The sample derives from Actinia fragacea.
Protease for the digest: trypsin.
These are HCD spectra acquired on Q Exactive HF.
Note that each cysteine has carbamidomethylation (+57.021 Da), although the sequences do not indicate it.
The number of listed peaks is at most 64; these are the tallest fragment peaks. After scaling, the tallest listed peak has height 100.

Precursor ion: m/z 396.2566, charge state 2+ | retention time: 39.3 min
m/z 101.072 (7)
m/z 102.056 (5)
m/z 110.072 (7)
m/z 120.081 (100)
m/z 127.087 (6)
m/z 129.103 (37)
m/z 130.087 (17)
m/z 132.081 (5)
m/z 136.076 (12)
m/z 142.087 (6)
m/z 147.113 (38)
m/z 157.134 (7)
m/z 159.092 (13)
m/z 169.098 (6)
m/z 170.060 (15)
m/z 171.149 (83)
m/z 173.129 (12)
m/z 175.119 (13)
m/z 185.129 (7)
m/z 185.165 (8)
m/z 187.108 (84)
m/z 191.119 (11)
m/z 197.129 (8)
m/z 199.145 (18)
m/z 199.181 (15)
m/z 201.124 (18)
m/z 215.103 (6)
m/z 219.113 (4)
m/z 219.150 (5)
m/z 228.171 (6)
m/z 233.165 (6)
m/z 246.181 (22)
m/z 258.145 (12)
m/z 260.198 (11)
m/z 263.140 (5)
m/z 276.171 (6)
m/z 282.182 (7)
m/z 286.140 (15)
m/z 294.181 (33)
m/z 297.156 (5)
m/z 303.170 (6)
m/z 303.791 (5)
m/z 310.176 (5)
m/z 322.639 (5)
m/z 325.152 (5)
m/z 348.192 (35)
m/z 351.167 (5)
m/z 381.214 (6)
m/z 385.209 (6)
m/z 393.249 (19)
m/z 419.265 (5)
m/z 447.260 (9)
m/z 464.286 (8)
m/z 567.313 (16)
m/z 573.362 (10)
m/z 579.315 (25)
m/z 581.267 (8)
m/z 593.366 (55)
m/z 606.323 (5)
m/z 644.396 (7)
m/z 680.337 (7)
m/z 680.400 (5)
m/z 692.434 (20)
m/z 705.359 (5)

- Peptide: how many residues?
  7 amino acid residues.

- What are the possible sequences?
  #1 VVSLFVK, probable, 95%

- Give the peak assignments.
  120.08	imm(F)
129.10	y1-H2O+
130.09	y1-NH3+
147.11	y1+
171.15	a2+
199.15	b2+
228.17	y2-H2O+
246.18	y2+
348.19	int SLF
393.25	y3+
447.26	int VSLF
593.37	y5+
692.43	y6+

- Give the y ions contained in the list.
  y1, y2, y3, y5 and y6.

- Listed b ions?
  b2.

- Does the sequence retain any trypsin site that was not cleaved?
  No missed cleavages.